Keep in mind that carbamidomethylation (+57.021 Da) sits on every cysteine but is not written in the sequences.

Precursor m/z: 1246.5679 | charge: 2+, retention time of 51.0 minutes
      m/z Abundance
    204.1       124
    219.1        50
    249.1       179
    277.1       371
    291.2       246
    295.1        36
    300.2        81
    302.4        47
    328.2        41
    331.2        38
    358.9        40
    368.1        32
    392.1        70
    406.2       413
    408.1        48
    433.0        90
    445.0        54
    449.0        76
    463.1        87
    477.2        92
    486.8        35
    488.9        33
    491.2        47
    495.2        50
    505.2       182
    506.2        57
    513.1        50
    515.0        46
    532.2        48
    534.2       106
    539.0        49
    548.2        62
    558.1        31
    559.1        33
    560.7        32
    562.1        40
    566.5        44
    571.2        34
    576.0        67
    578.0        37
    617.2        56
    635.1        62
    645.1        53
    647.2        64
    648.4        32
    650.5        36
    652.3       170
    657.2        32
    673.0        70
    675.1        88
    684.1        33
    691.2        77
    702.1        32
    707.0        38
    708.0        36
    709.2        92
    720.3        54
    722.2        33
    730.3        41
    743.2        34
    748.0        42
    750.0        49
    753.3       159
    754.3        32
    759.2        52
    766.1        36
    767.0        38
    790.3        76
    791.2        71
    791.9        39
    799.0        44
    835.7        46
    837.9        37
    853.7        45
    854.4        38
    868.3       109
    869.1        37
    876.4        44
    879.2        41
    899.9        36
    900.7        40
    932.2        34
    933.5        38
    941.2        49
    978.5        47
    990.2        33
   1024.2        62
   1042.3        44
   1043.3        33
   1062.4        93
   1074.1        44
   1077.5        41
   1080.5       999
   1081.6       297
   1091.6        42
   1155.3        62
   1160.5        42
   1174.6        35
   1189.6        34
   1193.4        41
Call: LYMSVDM(+15.99)EGISGLPDDTFVDSGK
Certainty: firm, 99%
Bonds covered: 13 of 22 | Observed mass: 2491.121 Da
Fragment annotation: 204.1 (y(2)), 249.1 (a(2)), 277.1 (b(2)), 291.2 (y(3)), 406.2 (y(4)), 408.1 (b(3)), 477.2 (b(4)-H2O), 495.2 (b(4)), 505.2 (y(5)), 506.2 (y(5) isotope), 652.3 (y(6)), 691.2 (b(6)-H2O), 709.2 (b(6)), 753.3 (y(7)), 868.3 (y(8)), 869.1 (y(8) isotope), 1042.3 (b(9)), 1043.3 (b(9) isotope), 1062.4 (y(10)-H2O), 1080.5 (y(10)), 1081.6 (y(10) isotope)

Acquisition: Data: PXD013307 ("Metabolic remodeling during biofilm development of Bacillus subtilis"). The sample material stems from Bacillus subtilis subsp. subtilis NCIB 3610 = ATCC 6051 = DSM 10. Sample details: strain: NCIB 3610; material: pellicle biofilm cells; time: 28 h. The digestion used trypsin. Note that fragmentation was by HCD. Expect fragment mass errors of up to 0.5 m/z.